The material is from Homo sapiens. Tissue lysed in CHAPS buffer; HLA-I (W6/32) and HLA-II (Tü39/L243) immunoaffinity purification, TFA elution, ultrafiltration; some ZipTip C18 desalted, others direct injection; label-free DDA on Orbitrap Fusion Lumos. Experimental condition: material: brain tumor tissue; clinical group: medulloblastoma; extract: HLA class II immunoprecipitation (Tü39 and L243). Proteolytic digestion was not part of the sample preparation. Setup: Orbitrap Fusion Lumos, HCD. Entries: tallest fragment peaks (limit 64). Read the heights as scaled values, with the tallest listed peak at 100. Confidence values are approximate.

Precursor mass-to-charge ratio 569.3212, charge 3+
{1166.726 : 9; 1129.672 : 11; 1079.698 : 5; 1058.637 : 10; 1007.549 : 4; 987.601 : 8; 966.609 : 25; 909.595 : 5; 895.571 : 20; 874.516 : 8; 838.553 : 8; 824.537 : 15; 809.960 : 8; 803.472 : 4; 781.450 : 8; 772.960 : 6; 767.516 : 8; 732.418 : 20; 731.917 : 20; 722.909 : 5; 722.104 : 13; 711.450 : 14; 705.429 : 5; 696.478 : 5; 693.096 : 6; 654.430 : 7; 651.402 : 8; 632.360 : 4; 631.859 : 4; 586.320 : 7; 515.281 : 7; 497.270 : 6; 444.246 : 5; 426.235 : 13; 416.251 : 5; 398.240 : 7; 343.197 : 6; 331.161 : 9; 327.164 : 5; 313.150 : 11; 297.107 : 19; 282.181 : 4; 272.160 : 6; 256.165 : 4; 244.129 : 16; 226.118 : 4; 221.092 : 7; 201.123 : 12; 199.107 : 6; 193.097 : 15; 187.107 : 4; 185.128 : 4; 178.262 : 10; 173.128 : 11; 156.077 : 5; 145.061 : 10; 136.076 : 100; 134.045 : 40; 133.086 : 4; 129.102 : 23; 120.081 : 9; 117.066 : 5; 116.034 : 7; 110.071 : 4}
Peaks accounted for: y(1) 134.045; y(2) 297.107; y(10) 1007.549; y(13)^2+ 631.859; y(15)^2+ 731.917; y(16)^2+ 781.450; y(17)^2+ 809.960; b(2) 145.061; b(3) 244.129; b(4) 331.161; b(5) 444.246; b(6) 515.281; b(7) 586.320; b(16)^2+ 705.429; y(1)-H2O 116.034; y(15)-H2O^2+ 722.909; b(3)-H2O 226.118; b(4)-H2O 313.150; b(5)-H2O 426.235; b(6)-H2O 497.270; a(2) 117.066; a(5) 416.251; internal SL-CO 173.128; internal LA 185.128; internal VS 187.107; internal GY-CO 193.097; internal SL 201.123; internal GY 221.092; internal LAA 256.165; internal SLA 272.160; internal SLAA 343.197; Y immonium 136.076; y(13)^2+ M+1 632.360; y(15)^2+ M+1 732.418
Candidates, best first:
- SGVSLAALKKALAAAGYD (very strong)
PTMs: none | Molecular formula: C76H128N20O24 | Monoisotopic mass: 1704.9410 Da | Intensity explained: 60% | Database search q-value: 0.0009 | Measured neutral mass: 1704.942 Da | Order not fixed by the main ion series: K9-G16